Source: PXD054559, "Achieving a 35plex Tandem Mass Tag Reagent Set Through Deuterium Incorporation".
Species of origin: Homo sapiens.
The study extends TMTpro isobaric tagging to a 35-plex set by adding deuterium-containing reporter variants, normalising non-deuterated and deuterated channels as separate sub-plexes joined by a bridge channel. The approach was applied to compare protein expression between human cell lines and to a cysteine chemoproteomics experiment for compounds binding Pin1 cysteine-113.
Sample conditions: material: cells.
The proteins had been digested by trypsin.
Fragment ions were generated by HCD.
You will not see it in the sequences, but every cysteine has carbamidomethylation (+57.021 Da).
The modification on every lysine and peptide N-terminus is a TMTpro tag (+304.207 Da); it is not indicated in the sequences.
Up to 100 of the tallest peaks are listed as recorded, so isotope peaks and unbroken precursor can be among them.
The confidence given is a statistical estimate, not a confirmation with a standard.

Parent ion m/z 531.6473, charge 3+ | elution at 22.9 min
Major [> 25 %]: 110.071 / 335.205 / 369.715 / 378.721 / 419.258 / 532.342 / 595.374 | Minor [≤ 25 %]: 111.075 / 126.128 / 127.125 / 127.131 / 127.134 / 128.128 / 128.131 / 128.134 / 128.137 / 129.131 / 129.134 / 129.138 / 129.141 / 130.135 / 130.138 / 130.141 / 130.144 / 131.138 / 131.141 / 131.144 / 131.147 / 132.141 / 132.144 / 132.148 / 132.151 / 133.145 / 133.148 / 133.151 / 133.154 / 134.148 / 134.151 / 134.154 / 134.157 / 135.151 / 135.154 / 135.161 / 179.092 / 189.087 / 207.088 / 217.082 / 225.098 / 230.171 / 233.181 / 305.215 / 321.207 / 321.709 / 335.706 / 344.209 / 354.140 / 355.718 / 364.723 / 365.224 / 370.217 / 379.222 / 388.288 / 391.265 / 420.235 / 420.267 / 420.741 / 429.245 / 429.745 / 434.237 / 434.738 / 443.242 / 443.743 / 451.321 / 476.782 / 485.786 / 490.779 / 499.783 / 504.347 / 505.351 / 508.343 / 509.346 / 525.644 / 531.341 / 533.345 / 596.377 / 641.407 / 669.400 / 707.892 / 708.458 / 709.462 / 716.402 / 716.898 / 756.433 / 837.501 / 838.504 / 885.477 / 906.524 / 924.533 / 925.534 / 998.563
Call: NLHSEISGK, very strong, 99%
Modified residues: only the fixed ones; Molecular formula: C57[13C]14H119N15[15N]4O21; Theoretical neutral mass: 1591.9179 Da; Matched intensity: 83%; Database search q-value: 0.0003; Measured neutral mass: 1591.920 Da; Order not fixed by the main ion series: L2-H3
Annotation: {"451.321": "y1 +K", "508.343": "y2 +G", "595.374": "y3 +S", "708.458": "y4 +I", "837.501": "y5 +E", "924.533": "y6 +S", "419.258": "b1 +N", "669.400": "b3 +LH", "335.205": "b3^2", "756.433": "b4 +S", "378.721": "b4^2", "885.477": "b5 +E", "443.242": "b5^2", "998.563": "b6 +I", "499.783": "b6^2", "906.524": "y6-H2O", "369.715": "b4-H2O^2", "434.237": "b5-H2O^2", "490.779": "b6-H2O^2", "391.265": "a1", "504.347": "a2", "641.407": "a3", "525.644": "parent-H2O^3", "189.087": "internal SE-CO", "207.088": "internal HS-H2O", "217.082": "internal SE", "225.098": "internal HS", "354.140": "internal HSE", "110.071": "H immonium", "305.215": "whole tag", "126.128": "tag reporter", "127.125": "tag reporter", "127.131": "tag reporter", "127.134": "tag reporter", "128.128": "tag reporter", "128.131": "tag reporter", "128.134": "tag reporter", "128.137": "tag reporter", "129.131": "tag reporter", "129.134": "tag reporter", "129.138": "tag reporter", "129.141": "tag reporter", "130.135": "tag reporter", "130.138": "tag reporter", "130.141": "tag reporter", "130.144": "tag reporter", "131.138": "tag reporter", "131.141": "tag reporter", "131.144": "tag reporter", "131.147": "tag reporter", "132.141": "tag reporter", "132.144": "tag reporter", "132.148": "tag reporter", "132.151": "tag reporter", "133.145": "tag reporter", "133.148": "tag reporter", "133.151": "tag reporter", "133.154": "tag reporter", "134.148": "tag reporter", "134.151": "tag reporter", "134.154": "tag reporter", "134.157": "tag reporter", "135.151": "tag reporter", "135.154": "tag reporter", "135.161": "tag reporter", "111.075": "H immonium iso1", "335.706": "b3^2 iso1", "370.217": "b4-H2O^2 iso1", "379.222": "b4^2 iso1", "434.738": "b5-H2O^2 iso1", "443.743": "b5^2 iso1", "505.351": "a2 iso1", "509.346": "y2 iso1", "596.377": "y3 iso1", "709.462": "y4 iso1", "838.504": "y5 iso1", "925.534": "y6 iso1"}